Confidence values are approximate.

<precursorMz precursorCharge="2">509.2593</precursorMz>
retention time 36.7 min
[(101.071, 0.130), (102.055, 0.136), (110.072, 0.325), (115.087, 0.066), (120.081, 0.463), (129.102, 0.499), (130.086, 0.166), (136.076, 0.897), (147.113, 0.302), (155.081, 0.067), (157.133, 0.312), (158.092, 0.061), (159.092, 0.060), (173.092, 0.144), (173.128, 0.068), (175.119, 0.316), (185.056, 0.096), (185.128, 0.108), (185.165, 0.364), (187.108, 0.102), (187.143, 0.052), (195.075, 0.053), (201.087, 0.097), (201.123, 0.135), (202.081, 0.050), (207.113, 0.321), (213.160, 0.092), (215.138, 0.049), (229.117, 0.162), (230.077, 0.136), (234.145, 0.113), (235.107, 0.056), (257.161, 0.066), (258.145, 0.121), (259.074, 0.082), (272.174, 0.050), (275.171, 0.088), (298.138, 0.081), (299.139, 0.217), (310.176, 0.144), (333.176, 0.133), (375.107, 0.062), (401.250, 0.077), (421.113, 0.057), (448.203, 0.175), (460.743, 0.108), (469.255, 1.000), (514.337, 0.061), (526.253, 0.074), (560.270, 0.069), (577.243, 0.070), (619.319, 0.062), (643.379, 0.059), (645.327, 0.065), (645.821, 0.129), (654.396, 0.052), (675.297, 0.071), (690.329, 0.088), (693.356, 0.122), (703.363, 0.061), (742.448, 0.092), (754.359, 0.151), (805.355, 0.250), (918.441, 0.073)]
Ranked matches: {"VLDLEN(deam)GEK": "99%"}
Formula: C43H72N10O18; Calculated mass: 1016.5026 Da; Share of listed intensity explained: 26%; Backbone bonds with an ion: 7 of 8; Protein match: COP9 signalosome complex subunit 2 (alien, Q94899); Location: 57-65; Observed mass: 1016.504 Da; Residues whose order the peaks leave open: G7-E8
Annotation: 147.113 -> y(1), 333.176 -> y(3), 448.203 -> y(4), 577.243 -> y(5), 690.329 -> y(6), 805.355 -> y(7), 918.441 -> y(8), 213.160 -> b(2), 129.102 -> y(1)-H2O, 130.086 -> y(1)-NH3, 258.145 -> y(2)-H2O, 310.176 -> b(3)-H2O, 185.165 -> a(2), 102.055 -> imm(E)

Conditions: The specimen is from Drosophila melanogaster. Proteolysis was carried out with trypsin. Instrument: Q Exactive; fragmentation: HCD.